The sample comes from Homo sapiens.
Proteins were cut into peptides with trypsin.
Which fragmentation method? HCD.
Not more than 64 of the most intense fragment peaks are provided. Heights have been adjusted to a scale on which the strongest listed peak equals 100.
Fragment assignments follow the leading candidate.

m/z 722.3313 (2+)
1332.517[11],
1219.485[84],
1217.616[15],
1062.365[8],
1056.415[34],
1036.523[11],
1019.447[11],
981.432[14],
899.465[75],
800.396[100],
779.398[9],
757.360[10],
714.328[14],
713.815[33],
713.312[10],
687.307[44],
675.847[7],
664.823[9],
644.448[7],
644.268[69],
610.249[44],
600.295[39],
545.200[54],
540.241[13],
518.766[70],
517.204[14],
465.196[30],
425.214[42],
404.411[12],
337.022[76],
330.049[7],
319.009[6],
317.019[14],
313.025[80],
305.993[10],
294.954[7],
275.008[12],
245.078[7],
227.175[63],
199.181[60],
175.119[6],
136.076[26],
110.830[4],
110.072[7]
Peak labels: 110.072 [immonium H] | 136.076 [immonium Y] | 175.119 [y1] | 245.078 [b2] | 425.214 [y3] | 517.204 [a4] | 518.766 [y8++] | 540.241 [y4] | 545.200 [b4] | 600.295 [y9++] | 644.268 [b5] | 664.823 [y10++] | 687.307 [y5] | 713.815 [precursor-NH3++] | 757.360 [b6] | 800.396 [y6] | 899.465 [y7] | 1019.447 [b8] | 1036.523 [y8]
First choice: DQ(+0.98)YHVLFDSYR, 99%
Modifications: deamidation on Q2; Mass error: +1.0 ppm; Taxon: Homo sapiens; Residues whose order the peaks leave open: S9-Y10